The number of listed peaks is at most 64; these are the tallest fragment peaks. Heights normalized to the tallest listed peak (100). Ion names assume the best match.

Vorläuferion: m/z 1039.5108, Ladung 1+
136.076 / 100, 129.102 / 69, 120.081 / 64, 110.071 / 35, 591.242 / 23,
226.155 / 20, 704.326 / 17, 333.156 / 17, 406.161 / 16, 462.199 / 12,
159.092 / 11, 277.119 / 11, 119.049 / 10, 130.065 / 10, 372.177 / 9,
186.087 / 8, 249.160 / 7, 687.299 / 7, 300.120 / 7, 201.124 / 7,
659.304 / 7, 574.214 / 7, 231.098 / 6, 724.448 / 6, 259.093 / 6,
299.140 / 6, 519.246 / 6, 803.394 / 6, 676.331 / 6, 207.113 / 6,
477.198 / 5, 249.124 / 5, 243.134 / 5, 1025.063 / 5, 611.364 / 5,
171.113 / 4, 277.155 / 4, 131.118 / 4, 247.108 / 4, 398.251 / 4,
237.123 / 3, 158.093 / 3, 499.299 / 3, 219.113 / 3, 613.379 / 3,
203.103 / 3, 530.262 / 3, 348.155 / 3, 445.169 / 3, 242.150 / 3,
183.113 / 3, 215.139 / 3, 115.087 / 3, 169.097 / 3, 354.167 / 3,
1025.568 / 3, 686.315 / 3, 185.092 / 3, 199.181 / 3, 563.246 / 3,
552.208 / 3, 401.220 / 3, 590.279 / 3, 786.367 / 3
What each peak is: 237.123 is y2 | 186.087 is b2 | 333.156 is b3 | 462.199 is b4 | 591.242 is b5 | 704.326 is b6 | 803.394 is b7 | 219.113 is y2-H2O | 445.169 is b4-NH3 | 574.214 is b5-NH3 | 686.315 is b6-H2O | 687.299 is b6-NH3 | 786.367 is b7-NH3 | 158.093 is a2 | 563.246 is a5 | 676.331 is a6 | 348.155 is int AFE | 354.167 is int EEL-H2O | 372.177 is int EEL | 406.161 is int FEE | 477.198 is int AFEE | 519.246 is int FEEL | 120.081 is imm(F)
Shortlist:
1. NAFEELVAF (0.99)
Modified residues: none; Formula: C49H70N10O15; Precursor mass error: +1.3 ppm; Bond coverage: 6 of 8; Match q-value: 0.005; Protein match: DNA replication licensing factor MCM3 (MCM3, P25205); Location: 68-76; Species: Homo sapiens

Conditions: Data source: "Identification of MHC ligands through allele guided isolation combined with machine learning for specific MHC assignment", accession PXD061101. Source organism: Homo sapiens. Sample conditions: strain: LP-1; material: cell line MHC class I immunopeptides; extract: 35% acetonitrile C18 elution. Keep in mind that nobody digested this sample with a protease before measuring it. Peptides were fragmented with HCD and the spectra were recorded on Q Exactive.